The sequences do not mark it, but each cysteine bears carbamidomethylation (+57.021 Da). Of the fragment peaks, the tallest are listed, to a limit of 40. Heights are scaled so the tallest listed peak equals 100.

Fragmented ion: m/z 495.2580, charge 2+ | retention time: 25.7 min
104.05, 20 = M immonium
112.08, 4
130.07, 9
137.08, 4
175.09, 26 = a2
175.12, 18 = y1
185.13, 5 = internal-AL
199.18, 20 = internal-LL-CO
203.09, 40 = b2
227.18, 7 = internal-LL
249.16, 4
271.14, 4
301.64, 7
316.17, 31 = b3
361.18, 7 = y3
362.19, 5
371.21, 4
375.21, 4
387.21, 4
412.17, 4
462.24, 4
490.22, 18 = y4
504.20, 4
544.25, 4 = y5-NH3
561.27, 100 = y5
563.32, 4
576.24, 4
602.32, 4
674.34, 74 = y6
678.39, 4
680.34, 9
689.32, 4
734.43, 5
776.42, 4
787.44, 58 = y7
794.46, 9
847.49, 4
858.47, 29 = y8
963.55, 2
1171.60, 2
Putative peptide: MALLAEADR
Certainty: very strong
PTMs: none; Error: +0.3 ppm; Intensity explained: 81%; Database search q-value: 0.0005; Protein match: 60S ribosomal protein L4-like (LOC101509298, A0A1S2Y2M2); Protein positions: 344-352; Organism: Cicer arietinum

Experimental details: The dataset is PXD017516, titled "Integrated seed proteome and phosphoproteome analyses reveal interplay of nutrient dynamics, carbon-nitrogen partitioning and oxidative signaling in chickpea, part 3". Taxonomy: Cicer arietinum. Phenol extraction with methanolic ammonium acetate precipitation, TFE-based in-solution trypsin digestion, TiO2 phosphopeptide enrichment; LC-MS/MS on TripleTOF 6600. Enzymatic digestion was performed using trypsin. The mass spectrometer used for acquisition was TripleTOF 6600.